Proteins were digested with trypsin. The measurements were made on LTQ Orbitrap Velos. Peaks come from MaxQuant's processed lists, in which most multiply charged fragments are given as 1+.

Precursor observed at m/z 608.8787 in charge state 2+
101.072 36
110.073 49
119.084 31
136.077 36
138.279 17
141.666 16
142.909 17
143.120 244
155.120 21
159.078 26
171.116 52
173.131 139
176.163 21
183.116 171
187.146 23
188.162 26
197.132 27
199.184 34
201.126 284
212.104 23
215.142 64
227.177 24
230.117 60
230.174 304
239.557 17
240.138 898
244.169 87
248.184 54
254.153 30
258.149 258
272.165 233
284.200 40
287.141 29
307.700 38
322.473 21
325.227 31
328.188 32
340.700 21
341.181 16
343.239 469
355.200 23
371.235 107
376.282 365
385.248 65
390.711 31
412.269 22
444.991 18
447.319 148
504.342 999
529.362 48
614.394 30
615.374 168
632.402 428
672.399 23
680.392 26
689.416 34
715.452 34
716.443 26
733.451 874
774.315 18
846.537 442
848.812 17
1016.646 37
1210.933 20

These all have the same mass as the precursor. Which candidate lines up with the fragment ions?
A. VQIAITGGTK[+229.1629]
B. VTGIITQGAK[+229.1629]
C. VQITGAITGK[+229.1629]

Candidate B, VTGIITQGAK[+229.1629]. How many b and y ions does each candidate match? 1 for A, 10 for B and 1 for C.

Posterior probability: 0.99
Peak assignments: y(3) (504.342); b(3)-H2O (240.138); y(5) (733.451); a(4) (343.239); y(6) (846.537); y(4) (632.402); y(1) (376.282); cleaved tag (230.174); b(2) (201.126); b(3) (258.149); internal GI-CO (143.120); internal TGI (272.165); b(2)-H2O (183.116); y(4)-NH3 (615.374); y(2) (447.319); a(2) (173.131); b(4) (371.235); internal TGII (385.248); internal IT (215.142); internal TQ (230.117); internal GI (171.116); internal GII (284.200); y(8) (1016.646); imm. Q (101.072); internal II-CO (199.184); internal TGI-H2O (254.153); y(4)-H2O (614.394); internal TQG (287.141); internal IT-H2O (197.132); internal TG (159.078); internal II (227.177); internal TQ-H2O (212.104); internal IT-CO (187.146)